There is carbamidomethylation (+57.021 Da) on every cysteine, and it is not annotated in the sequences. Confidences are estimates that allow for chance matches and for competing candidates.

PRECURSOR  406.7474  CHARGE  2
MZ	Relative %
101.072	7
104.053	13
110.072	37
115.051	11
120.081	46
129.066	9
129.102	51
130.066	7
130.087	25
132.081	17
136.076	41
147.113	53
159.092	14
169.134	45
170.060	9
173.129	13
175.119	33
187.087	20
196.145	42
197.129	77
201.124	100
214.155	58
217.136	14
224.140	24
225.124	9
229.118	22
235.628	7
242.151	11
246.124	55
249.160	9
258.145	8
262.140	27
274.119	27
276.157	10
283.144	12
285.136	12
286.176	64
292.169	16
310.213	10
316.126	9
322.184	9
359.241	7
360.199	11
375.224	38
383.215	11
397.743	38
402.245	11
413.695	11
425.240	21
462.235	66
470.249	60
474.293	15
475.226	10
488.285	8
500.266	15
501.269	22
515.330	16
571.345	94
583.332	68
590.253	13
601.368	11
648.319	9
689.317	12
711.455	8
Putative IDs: {"QLPVLDK": "confident"}
Mass error: -0.1 ppm
Share of listed intensity explained: 33%
Backbone bonds with an ion: 5 of 6
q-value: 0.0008
Observed mass: 811.480 Da
Residues whose order the peaks leave open: Q1-L2
Ion assignments: 571.345 = y5, 286.176 = y5++, 214.155 = a2, 147.113 = y1, 129.102 = y1-H2O, 397.743 = precursor-H2O++, 375.224 = y3, 262.140 = y2, 130.087 = y1-NH3, 224.140 = b2-H2O, 425.240 = internal-PVLD, 474.293 = y4, 242.151 = b2, 310.213 = internal-LPV, 225.124 = b2-NH3, 101.072 = a1

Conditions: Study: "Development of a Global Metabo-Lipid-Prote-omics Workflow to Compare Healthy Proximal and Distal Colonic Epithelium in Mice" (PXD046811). Source species: Mus musculus. Conditions of this sample: genotype: wild type; health: healthy. Digestion of the proteins employed trypsin. MS instrument: Q Exactive HF-X | fragmentation: HCD.